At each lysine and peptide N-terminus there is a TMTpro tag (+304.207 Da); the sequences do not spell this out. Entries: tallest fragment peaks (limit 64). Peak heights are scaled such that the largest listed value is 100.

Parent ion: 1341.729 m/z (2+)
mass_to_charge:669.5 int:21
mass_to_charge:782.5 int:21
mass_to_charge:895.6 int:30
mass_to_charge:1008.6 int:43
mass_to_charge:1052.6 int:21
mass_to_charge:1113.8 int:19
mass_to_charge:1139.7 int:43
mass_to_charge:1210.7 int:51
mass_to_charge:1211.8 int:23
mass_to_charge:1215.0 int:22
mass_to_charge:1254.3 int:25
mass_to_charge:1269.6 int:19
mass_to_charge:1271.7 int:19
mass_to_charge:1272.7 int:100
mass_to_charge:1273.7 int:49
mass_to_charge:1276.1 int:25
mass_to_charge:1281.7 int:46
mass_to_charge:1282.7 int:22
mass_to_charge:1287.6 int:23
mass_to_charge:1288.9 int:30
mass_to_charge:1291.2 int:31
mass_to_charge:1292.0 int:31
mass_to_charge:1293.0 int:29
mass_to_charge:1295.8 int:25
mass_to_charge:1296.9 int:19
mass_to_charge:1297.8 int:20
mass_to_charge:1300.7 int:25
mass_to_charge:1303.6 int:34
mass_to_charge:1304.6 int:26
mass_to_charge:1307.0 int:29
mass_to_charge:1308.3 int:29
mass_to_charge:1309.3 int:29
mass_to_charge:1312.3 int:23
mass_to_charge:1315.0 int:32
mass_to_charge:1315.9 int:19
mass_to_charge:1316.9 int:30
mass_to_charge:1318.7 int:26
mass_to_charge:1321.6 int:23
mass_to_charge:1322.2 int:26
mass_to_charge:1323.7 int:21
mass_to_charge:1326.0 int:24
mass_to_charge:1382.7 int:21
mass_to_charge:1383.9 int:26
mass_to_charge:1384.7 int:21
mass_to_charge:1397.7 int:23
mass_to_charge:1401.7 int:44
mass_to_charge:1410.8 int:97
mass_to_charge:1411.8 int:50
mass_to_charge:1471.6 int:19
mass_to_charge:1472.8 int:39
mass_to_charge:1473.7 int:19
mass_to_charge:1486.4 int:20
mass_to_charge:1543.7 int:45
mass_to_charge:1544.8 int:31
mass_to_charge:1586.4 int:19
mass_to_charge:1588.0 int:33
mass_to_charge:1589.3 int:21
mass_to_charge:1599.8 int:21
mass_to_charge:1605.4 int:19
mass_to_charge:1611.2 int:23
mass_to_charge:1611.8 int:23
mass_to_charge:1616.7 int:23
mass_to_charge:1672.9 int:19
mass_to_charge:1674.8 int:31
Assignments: 669.5 y3 +AFK; 782.5 y4 +I; 1272.7 y8; 1401.7 y9 +E; 1472.8 y10 +A; 1543.7 y11 +A; 1674.8 y12 +M; 895.6 b4; 1008.6 b5 +L; 1139.7 b6 +M; 1210.7 b7 +A; 1281.7 b8 +A; 1410.8 b9 +E; 1382.7 a9; 1211.8 b7 M+1; 1273.7 y8 M+1; 1282.7 b8 M+1; 1411.8 b9 M+1; 1473.7 y10 M+1; 1544.8 y11 M+1
Peptide matches: {"WQYLLMAAEPYETIAFK": "99%"}
PTMs: only the fixed ones | Molecular formula: C116[13C]14H194N22[15N]4O32S | Theoretical neutral mass: 2681.4424 Da | Bond coverage: 8 of 16 | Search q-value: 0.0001 | Source protein: Splicing factor 3A subunit 2 (SF3A2, Q15428) | Organism: Homo sapiens | Residues the ladder does not order: W1-L4, P10-T13, A15-K17

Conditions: Taxonomy: Homo sapiens. Sample details: strain: HEK293T; material: cultured cells; extract: AHA-labelled newly synthesized proteins, streptavidin enrichment. Cleaved with trypsin. Instrument and fragmentation method: Orbitrap Fusion Lumos, CID. The fragment scans are low resolution (about ±0.5 m/z).